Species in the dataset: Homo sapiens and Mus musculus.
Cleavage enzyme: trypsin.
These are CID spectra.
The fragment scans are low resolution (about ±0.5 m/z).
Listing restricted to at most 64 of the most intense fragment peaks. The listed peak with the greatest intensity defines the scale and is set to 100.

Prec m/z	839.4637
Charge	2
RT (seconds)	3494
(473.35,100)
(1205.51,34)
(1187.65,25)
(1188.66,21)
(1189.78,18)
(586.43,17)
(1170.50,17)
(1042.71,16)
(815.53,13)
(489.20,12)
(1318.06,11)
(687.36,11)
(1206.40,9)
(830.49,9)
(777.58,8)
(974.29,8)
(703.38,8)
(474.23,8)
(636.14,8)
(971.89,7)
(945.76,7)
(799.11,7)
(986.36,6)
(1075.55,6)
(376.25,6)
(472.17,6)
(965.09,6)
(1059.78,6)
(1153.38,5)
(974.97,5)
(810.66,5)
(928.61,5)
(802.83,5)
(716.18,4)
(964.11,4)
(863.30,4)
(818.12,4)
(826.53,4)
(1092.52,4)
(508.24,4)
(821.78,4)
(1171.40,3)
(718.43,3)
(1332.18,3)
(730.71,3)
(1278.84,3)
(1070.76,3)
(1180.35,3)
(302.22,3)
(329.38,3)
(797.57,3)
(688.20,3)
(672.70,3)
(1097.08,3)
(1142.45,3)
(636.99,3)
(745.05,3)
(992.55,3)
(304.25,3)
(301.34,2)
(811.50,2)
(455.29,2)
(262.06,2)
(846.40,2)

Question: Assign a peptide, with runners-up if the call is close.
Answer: NM[Oxidation]VQFNLQTLPK[TMT6plex] (high, 99%)

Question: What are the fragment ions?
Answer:
262.06	b2
376.25	y1
455.29	y2-H2O
472.17	b4-NH3
473.35	y2
474.23	y2 M+1
489.20	b4
586.43	y3
687.36	y4
688.20	y4 M+1
797.57	y5-H2O
815.53	y5
830.49	p-H2O++
846.40	b7-NH3
863.30	b7
928.61	y6
974.29	b8-NH3
1042.71	y7
1075.55	b9-NH3
1092.52	b9
1187.65	b10-H2O
1205.51	b10
1206.40	b10 M+1
1318.06	y9

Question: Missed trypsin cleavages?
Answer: No missed cleavages.

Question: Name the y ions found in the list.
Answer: y1, y2, y3, y4, y5, y6, y7 and y9.

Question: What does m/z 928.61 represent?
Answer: The annotation at m/z 928.61 is y6, which stands for the last 6 residues (LQTLPK), charge 1+.

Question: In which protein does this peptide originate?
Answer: Eukaryotic translation initiation factor 3 subunit D (Eif3d, O70194, Mus musculus), residues 113 to 124.